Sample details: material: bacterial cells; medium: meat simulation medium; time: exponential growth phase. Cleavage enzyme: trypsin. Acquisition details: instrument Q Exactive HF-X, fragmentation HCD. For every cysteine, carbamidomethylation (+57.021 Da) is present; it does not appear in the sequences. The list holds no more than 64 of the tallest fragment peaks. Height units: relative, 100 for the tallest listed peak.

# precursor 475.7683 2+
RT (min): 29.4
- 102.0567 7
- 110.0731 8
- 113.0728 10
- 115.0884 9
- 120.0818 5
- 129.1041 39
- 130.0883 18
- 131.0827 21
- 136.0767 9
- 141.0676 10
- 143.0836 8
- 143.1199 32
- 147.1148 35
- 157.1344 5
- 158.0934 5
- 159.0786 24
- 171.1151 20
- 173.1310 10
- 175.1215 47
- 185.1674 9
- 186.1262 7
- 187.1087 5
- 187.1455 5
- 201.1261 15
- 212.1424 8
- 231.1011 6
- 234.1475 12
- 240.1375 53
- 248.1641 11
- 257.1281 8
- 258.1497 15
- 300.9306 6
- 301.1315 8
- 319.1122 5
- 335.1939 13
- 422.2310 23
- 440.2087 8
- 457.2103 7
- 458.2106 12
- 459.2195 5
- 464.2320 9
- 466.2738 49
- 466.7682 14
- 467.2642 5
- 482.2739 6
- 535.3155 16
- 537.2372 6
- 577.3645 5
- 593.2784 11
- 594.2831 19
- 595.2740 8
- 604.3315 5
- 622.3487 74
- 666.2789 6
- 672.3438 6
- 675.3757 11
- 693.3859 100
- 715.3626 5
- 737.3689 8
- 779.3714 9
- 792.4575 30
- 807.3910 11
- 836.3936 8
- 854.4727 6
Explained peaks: 147.1148 -> y1, 234.1475 -> y2, 335.1939 -> y3, 422.2310 -> y4, 535.3155 -> y5, 622.3487 -> y6, 693.3859 -> y7, 792.4575 -> y8, 159.0786 -> b2, 258.1497 -> b3, 129.1041 -> y1-H2O, 130.0883 -> y1-NH3, 675.3757 -> y7-H2O, 141.0676 -> b2-H2O, 240.1375 -> b3-H2O, 131.0827 -> a2, 143.1199 -> VA-CO internal, 171.1151 -> VA internal, 173.1310 -> TV-CO internal, 201.1261 -> TV internal
Plausible peptides: {"GTVASLSTSK": "near certain"}
Mods: none
Formula: C39H71N11O16
Precursor mass error: +14.7 ppm
Share of listed intensity explained: 58%
Bonds covered: 8 of 9